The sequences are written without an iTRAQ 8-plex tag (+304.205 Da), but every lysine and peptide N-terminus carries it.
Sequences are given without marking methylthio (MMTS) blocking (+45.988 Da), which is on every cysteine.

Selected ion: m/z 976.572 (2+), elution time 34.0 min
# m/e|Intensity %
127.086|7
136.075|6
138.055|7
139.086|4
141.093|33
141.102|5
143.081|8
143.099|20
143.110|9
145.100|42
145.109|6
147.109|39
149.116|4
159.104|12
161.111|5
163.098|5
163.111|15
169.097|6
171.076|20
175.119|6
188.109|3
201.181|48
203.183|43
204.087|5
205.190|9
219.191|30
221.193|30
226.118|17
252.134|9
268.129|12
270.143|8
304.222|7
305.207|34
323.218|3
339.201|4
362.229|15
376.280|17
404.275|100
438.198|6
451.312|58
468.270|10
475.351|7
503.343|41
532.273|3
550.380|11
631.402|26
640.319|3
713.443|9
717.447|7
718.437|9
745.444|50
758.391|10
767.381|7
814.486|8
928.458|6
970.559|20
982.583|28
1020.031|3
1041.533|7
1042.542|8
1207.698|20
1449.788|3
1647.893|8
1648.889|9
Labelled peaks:
* 451.312 = y1 +K
* 550.380 = y2 +V
* 713.443 = y3 +Y
* 814.486 = y4 +T
* 982.583 = y6 +PA
* 1207.698 = y8 +PQ
* 1449.788 = y10 +QN
* 404.275 = b1 +V
* 503.343 = b2 +V
* 631.402 = b3 +Q
* 745.444 = b4 +N
* 970.559 = b6 +PQ
* 376.280 = a1
* 475.351 = a2
* 717.447 = a4
* 270.143 = int PAT
* 532.273 = int PATYV
* 136.075 = Imm-Y
Assignment: VVQNPQPATYVK
How sure: 99%
Modified residues: only the fixed ones | Chemical formula: C75[13C]14H146N22[15N]2O24 | Calculated mass: 1951.1352 Da | Share of listed intensity explained: 41% | Backbone bonds with an ion: 9 of 11 | Source protein: Tissue-type plasminogen activator (Plat, A0A0V1JRY1) | Species: Trichinella pseudospiralis | Neutral mass: 1951.129 Da | Order taken from the database: P5-Q6, P7-A8

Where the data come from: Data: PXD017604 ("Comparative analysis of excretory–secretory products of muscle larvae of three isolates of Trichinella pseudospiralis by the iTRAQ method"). Species sampled: Trichinella pseudospiralis. Conditions of this sample: material: excretory-secretory products of muscle larvae; time: muscle larva stage; isolates mixed: USA, Australia, Russia (2 channels each). Protease used: trypsin. MS instrument: Q Exactive.